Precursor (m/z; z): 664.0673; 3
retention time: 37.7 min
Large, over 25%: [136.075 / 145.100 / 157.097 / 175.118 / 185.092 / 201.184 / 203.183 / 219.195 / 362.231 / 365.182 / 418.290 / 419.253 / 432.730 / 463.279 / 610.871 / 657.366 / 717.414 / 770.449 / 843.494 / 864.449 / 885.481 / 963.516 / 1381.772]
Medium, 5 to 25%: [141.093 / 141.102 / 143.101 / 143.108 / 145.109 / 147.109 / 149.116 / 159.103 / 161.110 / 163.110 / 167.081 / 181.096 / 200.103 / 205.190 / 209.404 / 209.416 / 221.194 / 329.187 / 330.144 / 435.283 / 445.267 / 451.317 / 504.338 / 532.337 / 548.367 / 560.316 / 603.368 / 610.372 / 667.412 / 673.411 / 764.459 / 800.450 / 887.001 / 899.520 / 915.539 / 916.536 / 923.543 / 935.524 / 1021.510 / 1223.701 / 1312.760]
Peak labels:
175.12 y1 +R
560.32 y5
657.37 y6 +P
329.19 y6(2+)
770.45 y7 +I
885.48 y8 +D
764.46 y11(2+) +PLK(+304.21)
362.23 b1 +(+304.21)-G
463.28 b2 +T
673.41 b4 +PL
610.87 b6(2+) +K(+304.21)D
667.41 b7(2+) +I
445.27 b2-18
899.52 b12-18(2+)
435.28 a2
532.34 a3
Candidates, best first:
1. (+304.21)-GTPLK(+304.21)DIPSVAQR (confidence 99%)
Modified residues: an iTRAQ 8-plex tag on the N-terminus and an iTRAQ 8-plex tag on K5 | Chemical formula: C74[13C]14H152N24[15N]2O25 | Monoisotopic mass: 1989.1832 Da | Error: -1.6 ppm | Intensity explained: 32% | Cleavages seen: 8 of 12 | Precursor neutral mass: 1989.180 Da | Stretches of unproven order: P3-L4, S9-Q12

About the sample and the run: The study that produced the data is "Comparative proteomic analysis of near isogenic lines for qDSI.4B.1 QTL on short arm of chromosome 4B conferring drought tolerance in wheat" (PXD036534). Sampled organism(s): Triticum aestivum. Flag leaf protein extracted in SDS buffer, chloroform/methanol precipitated, trypsin digested, reduced/alkylated (TCEP/MMTS), iTRAQ 8-plex labelled and pooled; high-pH C18 fractionation into 12 fractions; nanoLC C18 on Q Exactive HF, data-dependent MS/MS. Proteolysis: trypsin. The mass spectrometer used for acquisition was Q Exactive HF.